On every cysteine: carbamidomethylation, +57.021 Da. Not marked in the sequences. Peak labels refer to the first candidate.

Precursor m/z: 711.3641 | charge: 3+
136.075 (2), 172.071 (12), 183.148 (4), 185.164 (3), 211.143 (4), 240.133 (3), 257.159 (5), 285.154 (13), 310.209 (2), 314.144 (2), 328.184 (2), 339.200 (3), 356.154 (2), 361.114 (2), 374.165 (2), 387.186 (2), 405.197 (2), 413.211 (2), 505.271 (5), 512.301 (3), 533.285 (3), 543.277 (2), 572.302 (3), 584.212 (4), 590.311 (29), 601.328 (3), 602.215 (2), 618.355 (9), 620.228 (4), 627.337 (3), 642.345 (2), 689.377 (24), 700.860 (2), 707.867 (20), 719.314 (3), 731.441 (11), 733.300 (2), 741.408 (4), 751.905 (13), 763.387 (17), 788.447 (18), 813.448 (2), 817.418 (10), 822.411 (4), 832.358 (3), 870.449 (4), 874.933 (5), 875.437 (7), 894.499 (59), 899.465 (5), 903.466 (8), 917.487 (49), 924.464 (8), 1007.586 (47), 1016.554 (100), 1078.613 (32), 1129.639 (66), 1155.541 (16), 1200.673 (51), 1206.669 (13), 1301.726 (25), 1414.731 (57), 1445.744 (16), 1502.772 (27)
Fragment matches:
  405.197 y3 +EEK
  533.285 y4 +K
  590.311 y5 +G
  689.377 y6 +V
  788.447 y7 +V
  917.487 y8 +E
  1016.554 y9 +V
  1129.639 y10 +I
  1200.673 y11 +A
  1301.726 y12 +T
  751.905 y15++ +GGS
  817.418 y16++ +M
  874.933 y17++ +D
  924.464 y18++ +V
  172.071 b2 +GN
  285.154 b3 +I
  387.186 y3-H2O
  572.302 y5-H2O
  257.159 a3
  328.184 internal-IVD
  361.114 internal-DMGG
  875.437 y17++ isotope
Possible identities:
  GNIVDMGGSTAIVEVVGKEEK (very high, 99%)
Chemical formula: C90H154N24O33S | Share of listed intensity explained: 52% | Cleavages seen: 15 of 20 | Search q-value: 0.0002 | Observed mass: 2131.070 Da

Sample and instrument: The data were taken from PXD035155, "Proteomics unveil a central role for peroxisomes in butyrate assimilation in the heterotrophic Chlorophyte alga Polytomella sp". The sample comes from Polytomella sp. SAG 198.80. Digestion: trypsin. The data come from Q Exactive HF.